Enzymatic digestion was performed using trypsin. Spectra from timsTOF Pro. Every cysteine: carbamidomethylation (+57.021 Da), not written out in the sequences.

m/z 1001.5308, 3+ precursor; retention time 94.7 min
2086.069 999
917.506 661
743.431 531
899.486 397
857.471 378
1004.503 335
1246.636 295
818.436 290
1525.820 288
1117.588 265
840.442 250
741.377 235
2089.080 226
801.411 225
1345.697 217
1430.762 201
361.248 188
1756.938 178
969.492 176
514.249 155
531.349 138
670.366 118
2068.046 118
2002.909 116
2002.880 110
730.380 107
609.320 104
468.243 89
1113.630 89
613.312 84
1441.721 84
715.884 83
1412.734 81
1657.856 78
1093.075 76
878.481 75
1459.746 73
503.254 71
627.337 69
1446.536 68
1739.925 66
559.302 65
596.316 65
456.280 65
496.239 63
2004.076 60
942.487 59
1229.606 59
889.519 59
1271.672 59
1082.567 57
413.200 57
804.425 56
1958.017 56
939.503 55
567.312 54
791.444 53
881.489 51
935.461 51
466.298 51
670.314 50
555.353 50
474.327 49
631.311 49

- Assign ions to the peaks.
  y3 at 361.248; internal-PVTD at 413.200; y4 at 474.327; internal-PVTDT at 514.249; y5 at 531.349; y10(2+) at 559.302; internal-PVTDTI at 627.337; b6-NH3 at 631.311; y13(2+) at 730.380; y7 at 743.431; b8-NH3 at 801.411; b8 at 818.436; y8-NH3 at 840.442; y8 at 857.471; b9-H2O at 899.486; b9 at 917.506; y9 at 1004.503; y20(2+) at 1093.075; b11 at 1113.630; y10 at 1117.588; y11-NH3 at 1229.606; y11 at 1246.636; y12 at 1345.697; b14-H2O at 1412.734; b14 at 1430.762; y13-H2O at 1441.721; y13 at 1459.746; b15-H2O at 1525.820; b16 at 1657.856; b17-NH3 at 1739.925; b17 at 1756.938; y19-H2O at 2068.046; y19 at 2086.069

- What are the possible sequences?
  VFSLNSGLVPVTDTINVEIM[Oxidation]NPDGITLK
Certainty: confident, 99%